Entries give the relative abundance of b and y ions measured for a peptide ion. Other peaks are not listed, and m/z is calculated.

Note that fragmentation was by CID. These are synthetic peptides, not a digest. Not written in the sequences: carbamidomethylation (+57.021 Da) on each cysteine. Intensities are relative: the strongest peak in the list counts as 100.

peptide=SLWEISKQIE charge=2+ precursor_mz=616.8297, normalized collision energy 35
201.123 -- 5.0 b2
261.145 -- 23.0 y2
387.203 -- 13.0 b3
389.203 -- 9.0 y3
422.732 -- 3.0 b7++
423.732 -- 1.0 y7++
486.761 -- 61.0 b8++
516.245 -- 51.0 b4
517.298 -- 59.0 y4
543.303 -- 97.0 b9++
573.314 -- 18.0 y9++
604.330 -- 37.0 y5
629.329 -- 13.0 b5
716.361 -- 19.0 b6
717.414 -- 23.0 y6
844.456 -- 21.0 b7
846.457 -- 25.0 y7
972.515 -- 100.0 b8
1032.536 -- 4.0 y8
1085.599 -- 64.0 b9

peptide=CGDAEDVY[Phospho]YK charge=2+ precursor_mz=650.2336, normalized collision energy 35
218.059 -- 9.0 b2
310.176 -- 18.0 y2
333.086 -- 45.0 b3
404.123 -- 16.0 b4
448.676 -- 3.0 y6++
484.194 -- 4.0 y7++
533.166 -- 31.0 b5
541.708 -- 9.0 y8++
553.206 -- 100.0 y3
570.218 -- 3.0 y9++
747.261 -- 27.0 b7
767.301 -- 93.0 y5
896.344 -- 47.0 y6
967.381 -- 52.0 y7
990.291 -- 13.0 b8
1082.408 -- 25.0 y8
1139.429 -- 6.0 y9
1153.354 -- 8.0 b9

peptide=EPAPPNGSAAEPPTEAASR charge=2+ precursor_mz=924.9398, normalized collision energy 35
333.188 -- 1.0 y3
404.225 -- 3.0 y4
533.268 -- 2.0 y5
663.310 -- 6.0 b7
727.847 -- 1.0 y15++
731.368 -- 3.0 y7
750.342 -- 2.0 b8
776.374 -- 70.0 y16++
811.892 -- 6.0 y17++
828.421 -- 100.0 y8
892.416 -- 1.0 b10
957.464 -- 12.0 y9
1021.458 -- 10.0 b11
1028.501 -- 9.0 y10
1099.538 -- 6.0 y11
1186.570 -- 4.0 y12
1243.591 -- 8.0 y13
1454.687 -- 2.0 y15
1551.740 -- 2.0 y16

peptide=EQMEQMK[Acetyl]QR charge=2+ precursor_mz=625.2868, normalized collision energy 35
175.119 -- 1.0 y1
258.108 -- 11.0 b2
302.665 -- 8.0 y4++
303.178 -- 63.0 y2
366.695 -- 5.0 y5++
389.149 -- 16.0 b3
431.216 -- 5.0 y6++
473.283 -- 100.0 y3
474.202 -- 31.0 b7++
496.736 -- 62.0 y7++
518.192 -- 16.0 b4
538.231 -- 17.0 b8++
560.766 -- 57.0 y8++
604.324 -- 98.0 y4
646.250 -- 2.0 b5
732.382 -- 84.0 y5
777.291 -- 11.0 b6
861.425 -- 52.0 y6
947.396 -- 13.0 b7
992.465 -- 28.0 y7
1075.455 -- 11.0 b8
1120.524 -- 15.0 y8

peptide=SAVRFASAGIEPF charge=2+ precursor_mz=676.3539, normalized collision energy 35
263.139 -- 49.0 y2
392.182 -- 13.0 y3
395.714 -- 1.0 b8++
414.246 -- 4.0 b4
424.225 -- 2.0 b9++
480.767 -- 3.0 b10++
505.266 -- 3.0 y4
545.288 -- 18.0 b11++
547.785 -- 3.0 y10++
561.314 -- 4.0 b5
562.287 -- 9.0 y5
593.814 -- 8.0 b12++
597.319 -- 6.0 y11++
632.352 -- 18.0 b6
633.324 -- 18.0 y6
719.383 -- 5.0 b7
720.356 -- 11.0 y7
790.421 -- 15.0 b8
791.393 -- 9.0 y8
847.442 -- 4.0 b9
938.462 -- 2.0 y9
960.526 -- 43.0 b10
1089.569 -- 100.0 b11
1094.563 -- 2.0 y10

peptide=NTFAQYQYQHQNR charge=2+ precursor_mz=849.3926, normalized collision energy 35
289.162 -- 10.0 y2
363.166 -- 15.0 b3
417.220 -- 34.0 y3
434.203 -- 11.0 b4
554.279 -- 94.0 y4
562.262 -- 9.0 b5
568.765 -- 6.0 y8++
632.794 -- 11.0 y9++
668.313 -- 40.0 y10++
682.338 -- 54.0 y5
725.325 -- 18.0 b6
741.847 -- 80.0 y11++
792.371 -- 22.0 y12++
845.401 -- 8.0 y6
853.384 -- 3.0 b7
973.460 -- 80.0 y7
1016.447 -- 8.0 b8
1136.523 -- 100.0 y8
1144.506 -- 11.0 b9
1264.582 -- 43.0 y9
1281.565 -- 21.0 b10
1335.619 -- 32.0 y10
1409.623 -- 16.0 b11
1482.687 -- 6.0 y11
1523.666 -- 7.0 b12

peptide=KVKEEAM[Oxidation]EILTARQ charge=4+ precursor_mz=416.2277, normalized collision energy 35
147.076 -- 9.5 y1
238.135 -- 19.0 y4++
294.677 -- 14.3 y5++
303.178 -- 4.8 y2
343.198 -- 9.5 b6++
358.855 -- 23.8 b9+++
374.215 -- 23.8 y3
396.550 -- 61.9 b10+++
430.232 -- 33.3 b11+++
475.262 -- 80.9 y4
481.237 -- 42.9 b8++
485.308 -- 4.8 b4
505.945 -- 33.3 b13+++
537.779 -- 100.0 b9++
588.346 -- 28.6 y5
589.298 -- 9.5 y10++
594.321 -- 33.3 b10++
644.844 -- 4.8 b11++
685.388 -- 4.8 b6